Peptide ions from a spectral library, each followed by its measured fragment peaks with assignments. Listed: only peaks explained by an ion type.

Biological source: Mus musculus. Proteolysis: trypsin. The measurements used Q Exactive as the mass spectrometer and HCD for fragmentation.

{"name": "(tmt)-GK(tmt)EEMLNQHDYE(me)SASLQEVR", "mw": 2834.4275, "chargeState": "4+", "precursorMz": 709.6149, "m_z": [101.072,110.072,136.076,175.119,230.171,253.093,274.188,387.249,451.772,517.292,547.622,547.956,573.834,630.856,644.372,686.375,694.885,731.406,802.443,889.474,1032.533,1195.603,1310.623], "ab": [10,100,13,21,46,20,25,13,39,34,29,43,27,48,6,7,36,9,6,24,13,14,8], "label": ["imm(Q)","imm(H)","imm(Y)","y1","whole tag","internal HD","y2","b3²⁺","b4²⁺","b5²⁺","b10³⁺","b10³⁺+i","b6²⁺","b7²⁺","y5","b8-NH3²⁺","b8²⁺","y6","y7","y8","y9","y10","y11"]}
Conf.: very likely

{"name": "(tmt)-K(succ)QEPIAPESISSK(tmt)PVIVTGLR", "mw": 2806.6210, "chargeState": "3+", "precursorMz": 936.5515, "m_z": [158.093,175.119,183.149,199.108,211.145,227.103,230.171,296.124,314.135,345.225,458.283,545.341,558.347,586.340,649.921,687.388,693.441,715.382,798.925,812.437,854.547,897.534,906.546,907.043,925.518,942.065,942.566,968.560,996.558,1385.864,1386.868], "ab": [6,27,29,6,6,16,100,6,6,5,47,5,6,22,11,16,5,56,5,6,35,13,14,25,20,5,8,5,32,5,7], "label": ["y1-NH3","y1","internal PI-CO","internal EP-CO","internal PI","internal EP","whole tag","internal PES-H2O","internal PES","y3","b1","y5","a2","b2","y10²⁺","a3","y11²⁺","b3","b12²⁺","b4","y8","y15-H2O²⁺","y15²⁺","y15²⁺+i","b5","y16²⁺","y16²⁺+i","a6","b6","y11","y11+i"]}
Conf.: very likely

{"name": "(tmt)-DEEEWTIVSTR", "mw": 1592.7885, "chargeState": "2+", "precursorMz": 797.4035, "m_z": [102.056,112.087,158.093,159.092,175.119,189.088,230.170,276.167,316.130,345.197,446.243,462.269,474.240,546.218,575.350,603.281,676.398,704.328,732.324,788.399,862.477,918.404,1001.441,1019.452,1249.599], "ab": [7,8,29,15,90,9,100,9,7,65,10,11,36,8,15,26,12,8,57,10,24,25,38,36,25], "label": ["imm(E)","imm(R-NH3)","y1-NH3","imm(W)","y1","internal ST","whole tag","y2","internal EW","b1","a2","y4","b2","internal EEWT","y5","b3","y6","a4","b4","precursor-H2O²⁺","y7","b5","b6-H2O","b6","y10"]}
Conf.: near certain

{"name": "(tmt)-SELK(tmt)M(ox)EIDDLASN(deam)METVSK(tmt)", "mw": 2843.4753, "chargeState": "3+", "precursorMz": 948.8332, "m_z": [230.170,289.206,317.202,376.275,446.244,458.797,463.307,559.326,562.375,596.833,663.424,768.402,768.904,792.466,824.944,923.506,1038.531,1125.565,1126.567], "ab": [100,7,9,56,20,17,66,12,23,7,30,12,20,22,6,46,16,9,10], "label": ["whole tag","a1","b1","y1","b2","b4²⁺","y2","b3","y3","b6²⁺","y4","b9²⁺","b9²⁺+i","y5","b10²⁺","y6","y7","y8","y8+i"]}
Conf.: near certain